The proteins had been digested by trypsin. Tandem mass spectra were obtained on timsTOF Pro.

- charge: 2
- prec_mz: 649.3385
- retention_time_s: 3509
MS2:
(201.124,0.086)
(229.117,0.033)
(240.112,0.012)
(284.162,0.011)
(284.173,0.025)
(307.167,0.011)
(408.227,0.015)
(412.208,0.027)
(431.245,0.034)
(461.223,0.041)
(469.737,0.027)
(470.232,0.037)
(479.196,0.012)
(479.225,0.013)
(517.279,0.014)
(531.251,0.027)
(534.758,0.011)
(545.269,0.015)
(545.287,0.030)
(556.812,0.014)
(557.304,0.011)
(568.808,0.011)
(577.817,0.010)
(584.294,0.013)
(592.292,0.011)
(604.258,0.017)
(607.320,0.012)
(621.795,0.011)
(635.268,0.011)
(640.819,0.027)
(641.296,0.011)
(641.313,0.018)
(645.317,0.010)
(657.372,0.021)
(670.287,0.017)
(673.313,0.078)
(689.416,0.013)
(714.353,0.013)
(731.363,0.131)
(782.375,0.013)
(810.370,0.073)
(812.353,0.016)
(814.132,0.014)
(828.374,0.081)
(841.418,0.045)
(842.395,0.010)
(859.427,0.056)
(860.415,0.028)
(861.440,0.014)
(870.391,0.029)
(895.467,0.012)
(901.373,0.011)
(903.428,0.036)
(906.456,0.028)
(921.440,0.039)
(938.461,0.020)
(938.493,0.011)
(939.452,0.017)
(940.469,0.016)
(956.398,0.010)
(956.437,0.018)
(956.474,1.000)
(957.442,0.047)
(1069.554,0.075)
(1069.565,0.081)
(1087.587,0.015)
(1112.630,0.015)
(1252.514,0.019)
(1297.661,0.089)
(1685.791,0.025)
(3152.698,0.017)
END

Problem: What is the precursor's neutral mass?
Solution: With 1.00728 as the proton mass, (m/z − 1.00728) × 2 = 1296.662 Da.

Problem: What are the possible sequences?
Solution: DILPQWNFHK
How sure: confident, 99%

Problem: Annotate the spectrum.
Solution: 201.124 [a2]; 229.117 [b2]; 284.173 [y2]; 431.245 [y3]; 470.232 [y7-NH3^2]; 545.287 [y4]; 640.819 [p-NH3^2]; 673.313 [int PQWNF]; 731.363 [y5]; 810.370 [int PQWNFH]; 842.395 [y6-NH3]; 859.427 [y6]; 939.452 [y7-NH3]; 956.474 [y7]; 1069.554 [y8]

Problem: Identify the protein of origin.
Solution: Glutathione peroxidase (EDS130_LOCUS36936, A0A815M6Q1, Adineta ricciae), residues 169 to 178 (other genes whose proteins hold it: 2).

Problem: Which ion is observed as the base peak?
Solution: m/z 956.474: y7, the last 7 residues (PQWNFHK), charge 1+.

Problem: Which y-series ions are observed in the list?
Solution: y2, y3, y4, y5, y6, y7 and y8.

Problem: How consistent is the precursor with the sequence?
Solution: The computed m/z is 649.3380; the error is therefore +0.7 ppm.